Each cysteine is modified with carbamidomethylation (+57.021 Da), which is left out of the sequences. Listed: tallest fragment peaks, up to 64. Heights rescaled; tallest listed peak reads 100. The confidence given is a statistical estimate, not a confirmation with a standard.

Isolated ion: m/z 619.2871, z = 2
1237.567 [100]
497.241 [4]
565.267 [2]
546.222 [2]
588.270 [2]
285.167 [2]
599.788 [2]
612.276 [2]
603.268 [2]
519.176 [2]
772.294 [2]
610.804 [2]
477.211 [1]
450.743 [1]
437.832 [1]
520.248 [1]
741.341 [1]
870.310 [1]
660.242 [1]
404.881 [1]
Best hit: RQPDCDKYR
Probability correct: 90%
PTMs: only the fixed ones | Chemical formula: C50H80N18O17S | Precursor error: -5.9 ppm | Bonds covered: 3 of 8 | Source protein: Serine protease inhibitor Kazal-type 10 (Spink10, Q8CAC8) | Protein's organism: Mus musculus | Observed mass: 1236.560 Da | Residues whose order the peaks leave open: R1-Q2, P3-D4, C5-D6, K7-R9
Ions assigned:
741.341 y5
477.211 y7++
285.167 b2
497.241 b4
772.294 b6
1237.567 p

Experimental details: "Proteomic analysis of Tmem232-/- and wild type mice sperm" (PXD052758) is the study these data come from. Origin (species): Mus musculus. Conditions of this sample: material: sperm from caudal epididymis; time: 8 weeks old; multiplexed genotypes: Tmem232 knockout and wild type. The digestion used trypsin. Acquisition was done on timsTOF Pro. Note that fragments of known charge are reported as if singly charged.